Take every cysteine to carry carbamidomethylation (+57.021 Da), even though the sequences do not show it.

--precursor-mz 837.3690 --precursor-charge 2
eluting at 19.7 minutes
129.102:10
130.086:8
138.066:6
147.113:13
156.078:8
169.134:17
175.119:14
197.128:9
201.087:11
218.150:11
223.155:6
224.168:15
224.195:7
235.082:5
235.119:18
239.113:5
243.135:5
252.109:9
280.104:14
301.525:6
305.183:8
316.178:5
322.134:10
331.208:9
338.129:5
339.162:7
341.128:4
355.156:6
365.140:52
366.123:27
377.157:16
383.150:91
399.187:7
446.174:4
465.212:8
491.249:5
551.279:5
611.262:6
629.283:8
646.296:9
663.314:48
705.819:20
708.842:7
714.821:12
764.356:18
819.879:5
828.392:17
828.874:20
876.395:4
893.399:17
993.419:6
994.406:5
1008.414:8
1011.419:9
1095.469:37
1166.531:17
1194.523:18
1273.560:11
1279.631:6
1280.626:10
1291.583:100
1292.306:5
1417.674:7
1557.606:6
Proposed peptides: {"MNHPVSDETPTCSAK": 0.99}
Modifications: only the fixed ones
Elemental formula: C67H108N20O26S2
Calculated monoisotopic mass: 1672.7185 Da
Mass error: +3.0 ppm
Share of listed intensity explained: 67%
Observed mass: 1672.723 Da
Ions assigned:
129.102 y1-H2O
130.086 y1-NH3
147.113 y1
169.134 int PV-CO
197.128 int PV
218.150 y2
235.119 int HP
252.109 int NH
305.183 y3
355.156 a3
365.140 b3-H2O
366.123 b3-NH3
383.150 b3
399.187 int PVSD
446.174 int PTCS
465.212 y4
646.296 y12 2+
663.314 y6
705.819 y13-H2O 2+
714.821 y13 2+
764.356 y7
893.399 y8
993.419 b9-H2O
1011.419 b9
1095.469 y10
1194.523 y11
1273.560 y12-H2O
1291.583 y12

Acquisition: Sample from Streptomyces peucetius subsp. caesius. The proteins were cleaved with trypsin. For these measurements the instrument was Q Exactive HF and fragmentation was done by HCD.